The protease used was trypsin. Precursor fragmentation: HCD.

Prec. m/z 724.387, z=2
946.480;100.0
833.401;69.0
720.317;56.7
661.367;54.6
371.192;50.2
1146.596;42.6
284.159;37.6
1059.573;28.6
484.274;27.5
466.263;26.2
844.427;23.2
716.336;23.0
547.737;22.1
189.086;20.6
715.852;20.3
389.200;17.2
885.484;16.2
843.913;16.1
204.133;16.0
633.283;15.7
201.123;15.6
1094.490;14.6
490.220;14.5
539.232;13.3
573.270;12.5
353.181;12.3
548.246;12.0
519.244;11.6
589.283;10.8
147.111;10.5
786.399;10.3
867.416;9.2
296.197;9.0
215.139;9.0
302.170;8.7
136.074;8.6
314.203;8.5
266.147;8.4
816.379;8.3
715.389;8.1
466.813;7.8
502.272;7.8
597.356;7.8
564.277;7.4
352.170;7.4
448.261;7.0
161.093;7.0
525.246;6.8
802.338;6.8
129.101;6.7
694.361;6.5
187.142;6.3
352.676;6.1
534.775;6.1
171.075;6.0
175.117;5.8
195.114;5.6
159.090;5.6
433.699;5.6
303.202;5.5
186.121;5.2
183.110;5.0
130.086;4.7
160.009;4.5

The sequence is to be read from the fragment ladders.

With a charge of 2+, the precursor at m/z 724.387 amounts to 1446.759 Da as a neutral molecule.

Reading from the C-terminal end, the y series starts at water plus a proton (19.018):
y1 147.111: +128.093 = K
y 519.244: +372.133 = a gap, not read here
y 633.283: +114.039 = N
y 720.317: +87.034 = S
y 833.401: +113.084 = L/I
y 946.480: +113.079 = L/I
y 1059.573: +113.093 = L/I
y 1146.596: +87.023 = S
Spacing between the final y ion and MH+: 301.17 = a gap, not read here

From a start of one proton (1.007), the b ions read from the N-terminal end:
b2 189.086: +188.079 = a gap that could be G + M, or S + T
b3 302.170: +113.084 = L/I
b4 389.200: +87.030 = S

Reading, N- to C-terminus: [gap 188.079]LSLLLSN[gap 372.133]K (unresolved stretches are given as masses). Leu and Ile weigh the same, so both are written L.

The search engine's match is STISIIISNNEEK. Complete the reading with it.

- ST: calculated 188.080, observed 188.079
- NEE: calculated 372.128, observed 372.133
Whole peptide: calculated 1446.757 Da, measured 1446.759.

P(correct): 99%
Peak assignments: 946.480 (y8+), 833.401 (y7+), 720.317 (y6+), 371.192 (b4-H2O+), 1146.596 (y10+), 284.159 (b3-H2O+), 1059.573 (y9+), 484.274 (b5-H2O+), 189.086 (b2+), 389.200 (b4+), 633.283 (y5+), 201.123 (int(IS)), 519.244 (y4+), 147.111 (y1+), 215.139 (int(TI)), 302.170 (b3+), 816.379 (y7-NH3+), 715.389 (precursor-H2O++), 597.356 (b6-H2O+), 161.093 (a2+), 129.101 (y1-H2O+), 187.142 (int(TI-CO)), 171.075 (b2-H2O+), 130.086 (y1-NH3+)